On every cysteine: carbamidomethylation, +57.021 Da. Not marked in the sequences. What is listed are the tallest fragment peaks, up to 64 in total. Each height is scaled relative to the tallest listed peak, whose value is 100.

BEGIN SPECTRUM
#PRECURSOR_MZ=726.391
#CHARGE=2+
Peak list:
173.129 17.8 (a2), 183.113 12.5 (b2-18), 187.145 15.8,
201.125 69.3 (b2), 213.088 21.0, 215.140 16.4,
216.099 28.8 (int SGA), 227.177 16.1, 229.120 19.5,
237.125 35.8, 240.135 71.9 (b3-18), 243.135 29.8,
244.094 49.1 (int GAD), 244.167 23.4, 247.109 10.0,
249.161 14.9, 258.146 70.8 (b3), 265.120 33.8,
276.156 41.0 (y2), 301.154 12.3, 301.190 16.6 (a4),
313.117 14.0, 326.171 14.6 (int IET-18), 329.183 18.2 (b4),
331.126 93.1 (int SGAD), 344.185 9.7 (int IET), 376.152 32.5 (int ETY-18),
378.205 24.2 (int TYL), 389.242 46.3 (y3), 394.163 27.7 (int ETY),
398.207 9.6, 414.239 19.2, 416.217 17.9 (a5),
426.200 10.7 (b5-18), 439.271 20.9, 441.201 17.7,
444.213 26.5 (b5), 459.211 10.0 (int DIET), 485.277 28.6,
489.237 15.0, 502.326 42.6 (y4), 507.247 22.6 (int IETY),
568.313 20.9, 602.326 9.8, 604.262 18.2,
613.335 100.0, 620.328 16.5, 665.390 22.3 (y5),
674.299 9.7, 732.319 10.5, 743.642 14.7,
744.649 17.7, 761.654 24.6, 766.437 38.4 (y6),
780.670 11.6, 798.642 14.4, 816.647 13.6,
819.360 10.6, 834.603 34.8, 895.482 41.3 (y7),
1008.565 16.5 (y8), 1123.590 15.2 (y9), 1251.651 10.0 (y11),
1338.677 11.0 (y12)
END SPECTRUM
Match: ISGADIETYLLEK [0.99]
Formula: C65H106N14O23
Monoisotopic mass: 1450.7555 Da
Order not fixed by the main ion series: E12-K13

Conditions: Organism(s): Mytilus galloprovincialis. Conditions of this sample: material: digestive gland. The proteins had been digested by trypsin. Run on LTQ Orbitrap Velos.